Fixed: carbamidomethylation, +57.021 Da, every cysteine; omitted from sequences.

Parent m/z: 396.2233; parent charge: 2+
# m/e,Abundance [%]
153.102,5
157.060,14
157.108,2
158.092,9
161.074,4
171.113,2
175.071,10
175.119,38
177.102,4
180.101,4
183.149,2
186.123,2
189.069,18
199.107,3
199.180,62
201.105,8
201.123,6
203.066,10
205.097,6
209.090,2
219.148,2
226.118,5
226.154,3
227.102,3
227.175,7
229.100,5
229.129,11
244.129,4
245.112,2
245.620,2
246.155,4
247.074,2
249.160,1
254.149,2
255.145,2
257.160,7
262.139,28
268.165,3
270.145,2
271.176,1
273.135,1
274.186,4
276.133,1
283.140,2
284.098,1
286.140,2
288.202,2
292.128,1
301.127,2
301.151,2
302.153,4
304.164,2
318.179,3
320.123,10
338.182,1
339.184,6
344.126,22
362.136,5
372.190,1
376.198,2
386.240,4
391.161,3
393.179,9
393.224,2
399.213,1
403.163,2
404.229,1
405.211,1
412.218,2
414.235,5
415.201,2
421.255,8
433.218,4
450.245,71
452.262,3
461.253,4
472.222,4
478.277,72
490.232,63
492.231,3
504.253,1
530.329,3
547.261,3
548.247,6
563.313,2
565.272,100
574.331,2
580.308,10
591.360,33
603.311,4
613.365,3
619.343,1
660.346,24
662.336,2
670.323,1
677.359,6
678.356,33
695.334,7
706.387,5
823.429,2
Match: IIDGFAR [0.99]
Modifications: none | Chemical formula: C36H58N10O10 | Error: -2.1 ppm | Intensity explained: 45% | Backbone bonds with an ion: 6 of 6 | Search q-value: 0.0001 | Order not shown by the fragments: none
Peak labels: y1 at 175.119 | y2 at 246.155 | y3 at 393.224 | y4 at 450.245 | y5 at 565.272 | y5++ at 283.140 | y6 at 678.356 | b2 at 227.175 | y1-H2O at 157.108 | y1-NH3 at 158.092 | y2-NH3 at 229.129 | y3-NH3 at 376.198 | y4-NH3 at 433.218 | y5-H2O at 547.261 | y5-NH3 at 548.247 | y6-H2O at 660.346 | a2 at 199.180 | int GF-CO at 177.102 | int GF at 205.097 | int GFA at 276.133 | int IDG at 286.140 | int DGF at 320.123 | int DGFA at 391.161
Probably mixed in: KGDIVMDKDEYIR, 4+, precursor 396.20. Ions: b2 at 186.123 | y2 at 288.202 | b3 at 301.151 | b4 at 414.235 | y4 at 580.308 | y5 at 695.334 | y6 at 823.429

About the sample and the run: Organisms in this study: Alteromonas macleodii and Ruegeria pomeroyi DSS-3. Enzymatic digestion was performed using trypsin. The mass spectrometer used for acquisition was Orbitrap Fusion.